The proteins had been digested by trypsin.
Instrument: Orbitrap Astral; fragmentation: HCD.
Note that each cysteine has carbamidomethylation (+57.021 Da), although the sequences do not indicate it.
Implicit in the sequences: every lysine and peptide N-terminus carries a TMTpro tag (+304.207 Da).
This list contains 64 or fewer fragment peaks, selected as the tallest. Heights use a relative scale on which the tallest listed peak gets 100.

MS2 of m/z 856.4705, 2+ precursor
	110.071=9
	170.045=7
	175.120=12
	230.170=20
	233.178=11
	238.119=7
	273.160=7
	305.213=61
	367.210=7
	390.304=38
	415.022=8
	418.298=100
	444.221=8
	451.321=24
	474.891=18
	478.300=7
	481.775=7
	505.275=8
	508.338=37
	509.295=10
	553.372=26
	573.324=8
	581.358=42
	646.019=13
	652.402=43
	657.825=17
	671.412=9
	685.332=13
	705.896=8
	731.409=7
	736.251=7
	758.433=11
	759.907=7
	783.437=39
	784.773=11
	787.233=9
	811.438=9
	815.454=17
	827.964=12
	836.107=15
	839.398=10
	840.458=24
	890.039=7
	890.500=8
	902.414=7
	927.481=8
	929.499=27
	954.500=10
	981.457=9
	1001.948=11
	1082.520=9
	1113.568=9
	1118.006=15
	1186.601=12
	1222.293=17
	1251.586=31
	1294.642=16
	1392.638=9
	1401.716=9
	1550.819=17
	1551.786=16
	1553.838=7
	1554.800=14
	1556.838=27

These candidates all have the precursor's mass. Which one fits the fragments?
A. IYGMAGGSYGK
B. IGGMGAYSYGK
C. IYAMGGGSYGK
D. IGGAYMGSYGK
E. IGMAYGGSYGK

C, IYAMGGGSYGK.

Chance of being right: 0.99
What each peak is: 305.213: cleaved tag, 390.304: a1, 418.298: b1, 451.321: y1, 508.338: y2, 553.372: a2, 581.358: b2, 652.402: b3, 671.412: y3, 758.433: y4, 783.437: b4, 815.454: y5, 840.458: b5, 929.499: y7, 954.500: b7, 1113.568: y9-H2O, 1186.601: b9-H2O, 1294.642: y10